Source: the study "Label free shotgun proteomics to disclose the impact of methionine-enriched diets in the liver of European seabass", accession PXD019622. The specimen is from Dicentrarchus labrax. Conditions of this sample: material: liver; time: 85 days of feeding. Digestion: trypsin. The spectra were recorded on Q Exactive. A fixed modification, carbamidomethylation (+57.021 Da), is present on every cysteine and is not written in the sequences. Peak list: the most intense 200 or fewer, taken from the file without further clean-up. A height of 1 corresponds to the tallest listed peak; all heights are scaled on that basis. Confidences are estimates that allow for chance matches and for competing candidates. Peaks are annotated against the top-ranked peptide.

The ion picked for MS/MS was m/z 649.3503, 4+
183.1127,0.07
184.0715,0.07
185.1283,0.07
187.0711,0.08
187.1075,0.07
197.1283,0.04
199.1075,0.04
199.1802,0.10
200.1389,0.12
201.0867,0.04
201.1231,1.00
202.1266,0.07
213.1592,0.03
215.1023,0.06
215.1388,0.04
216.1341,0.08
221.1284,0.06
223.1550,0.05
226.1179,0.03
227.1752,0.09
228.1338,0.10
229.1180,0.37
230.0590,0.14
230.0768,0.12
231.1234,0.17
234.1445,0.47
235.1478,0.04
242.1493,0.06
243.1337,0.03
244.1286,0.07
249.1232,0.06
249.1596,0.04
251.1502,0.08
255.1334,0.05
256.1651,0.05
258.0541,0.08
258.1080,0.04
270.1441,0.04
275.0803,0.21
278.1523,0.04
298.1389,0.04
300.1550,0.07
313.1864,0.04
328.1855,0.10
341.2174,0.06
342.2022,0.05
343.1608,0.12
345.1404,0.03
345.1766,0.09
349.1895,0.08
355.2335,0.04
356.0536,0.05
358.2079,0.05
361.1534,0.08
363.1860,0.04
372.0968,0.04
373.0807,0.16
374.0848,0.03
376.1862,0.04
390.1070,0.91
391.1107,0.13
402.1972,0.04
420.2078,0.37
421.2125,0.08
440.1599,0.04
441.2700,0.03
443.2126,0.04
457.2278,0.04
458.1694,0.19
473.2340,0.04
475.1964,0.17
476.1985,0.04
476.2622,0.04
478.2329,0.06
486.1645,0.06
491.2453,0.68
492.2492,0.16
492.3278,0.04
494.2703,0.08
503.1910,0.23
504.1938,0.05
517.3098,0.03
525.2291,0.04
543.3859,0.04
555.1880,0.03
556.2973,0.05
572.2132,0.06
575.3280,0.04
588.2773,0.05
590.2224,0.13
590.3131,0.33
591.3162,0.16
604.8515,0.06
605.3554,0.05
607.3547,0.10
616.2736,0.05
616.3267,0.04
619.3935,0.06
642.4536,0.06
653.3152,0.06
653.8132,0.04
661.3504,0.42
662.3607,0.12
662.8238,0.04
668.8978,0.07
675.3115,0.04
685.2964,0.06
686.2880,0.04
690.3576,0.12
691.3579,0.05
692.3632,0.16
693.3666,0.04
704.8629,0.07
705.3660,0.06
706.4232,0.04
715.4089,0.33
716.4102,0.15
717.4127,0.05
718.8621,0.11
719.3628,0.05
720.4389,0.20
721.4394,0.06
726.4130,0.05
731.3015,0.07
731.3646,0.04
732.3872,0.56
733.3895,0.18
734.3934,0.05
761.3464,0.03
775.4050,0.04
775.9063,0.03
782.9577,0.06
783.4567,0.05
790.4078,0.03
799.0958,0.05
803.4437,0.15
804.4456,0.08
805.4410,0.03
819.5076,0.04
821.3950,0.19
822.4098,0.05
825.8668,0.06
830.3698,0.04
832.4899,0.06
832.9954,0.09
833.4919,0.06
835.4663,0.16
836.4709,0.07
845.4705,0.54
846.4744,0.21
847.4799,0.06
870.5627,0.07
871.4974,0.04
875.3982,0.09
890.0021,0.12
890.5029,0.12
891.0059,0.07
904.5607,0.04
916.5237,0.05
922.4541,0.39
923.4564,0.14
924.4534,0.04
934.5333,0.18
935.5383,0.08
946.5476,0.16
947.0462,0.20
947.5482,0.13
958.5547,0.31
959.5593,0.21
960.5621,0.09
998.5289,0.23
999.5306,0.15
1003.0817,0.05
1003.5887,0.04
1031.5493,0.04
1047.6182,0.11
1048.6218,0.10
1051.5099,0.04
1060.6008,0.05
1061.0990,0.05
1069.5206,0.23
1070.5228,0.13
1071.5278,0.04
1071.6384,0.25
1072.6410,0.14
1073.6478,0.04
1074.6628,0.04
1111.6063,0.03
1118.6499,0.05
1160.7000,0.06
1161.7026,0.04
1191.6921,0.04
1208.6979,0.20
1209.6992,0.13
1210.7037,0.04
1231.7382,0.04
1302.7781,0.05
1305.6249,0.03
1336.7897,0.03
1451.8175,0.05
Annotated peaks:
234.1445 → y_2
363.1860 → y_3
420.2078 → y_4
491.2453 → y_5
590.3131 → y_6
661.3504 → y_7
732.3872 → y_8
845.4705 → y_9
958.5547 → y_10
1071.6384 → y_11
1208.6979 → y_12
604.8515 → y_12^2+
1336.7897 → y_13
668.8978 → y_13^2+
1451.8175 → y_14
726.4130 → y_14^2+
782.9577 → y_15^2+
832.4899 → y_16^2+
890.0021 → y_17^2+
946.5476 → y_18^2+
1003.0817 → y_19^2+
1060.6008 → y_20^2+
201.1231 → b_2
361.1534 → b_3
475.1964 → b_4
590.2224 → b_5
216.1341 → y_2-H2O
345.1766 → y_3-H2O
402.1972 → y_4-H2O
473.2340 → y_5-H2O
183.1127 → b_2-H2O
458.1694 → b_4-NH3
572.2132 → b_5-H2O
685.2964 → b_6-H2O
185.1283 → LA internal
187.0711 → GE internal
187.1075 → DV-CO internal
199.1802 → IL-CO internal
213.1592 → VL internal
215.1023 → DV internal
223.1550 → HL-CO internal
227.1752 → IL internal
228.1338 → VAG internal
229.1180 → DI internal
230.0768 → ND internal
242.1493 → AAV internal
244.1286 → DK internal
251.1502 → HL internal
256.1651 → LAA internal
258.1080 → AGE internal
275.0803 → CN internal
313.1864 → AAVA internal
328.1855 → LDV internal
342.2022 → DIL internal
343.1608 → NDI internal
345.1404 → AGES internal
355.2335 → LAAV internal
390.1070 → CND internal
441.2700 → ILDV internal
443.2126 → DVLD internal
457.2278 → DILD internal
492.3278 → KHLI internal
494.2703 → LDKH internal
503.1910 → ICND internal
202.1266 → b_2 M+1
235.1478 → y_2 M+1
391.1107 → CND internal M+1
421.2125 → y_4 M+1
476.1985 → b_4 M+1
492.2492 → y_5 M+1
504.1938 → ICND internal M+1
591.3162 → y_6 M+1
605.3554 → y_12^2+ M+1
733.3895 → y_8 M+1
734.3934 → y_8 M+2
783.4567 → y_15^2+ M+1
832.9954 → y_16^2+ M+1
833.4919 → y_16^2+ M+2
846.4744 → y_9 M+1
847.4799 → y_9 M+2
890.5029 → y_17^2+ M+1
891.0059 → y_17^2+ M+2
947.0462 → y_18^2+ M+1
947.5482 → y_18^2+ M+2
959.5593 → y_10 M+1
960.5621 → y_10 M+2
1003.5887 → y_19^2+ M+1
1061.0990 → y_20^2+ M+1
1072.6410 → y_11 M+1
1073.6478 → y_11 M+2
1209.6992 → y_12 M+1
1210.7037 → y_12 M+2
Top candidate: SICNDILDVLDKHLILAAVAGESK, probability 0.99
PTMs: only the fixed ones
Mass error: -2.5 ppm
Explained intensity: 62%
Cleavages seen: 21 of 23
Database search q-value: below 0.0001
Protein's organism: Dicentrarchus labrax
Observed mass: 2593.372 Da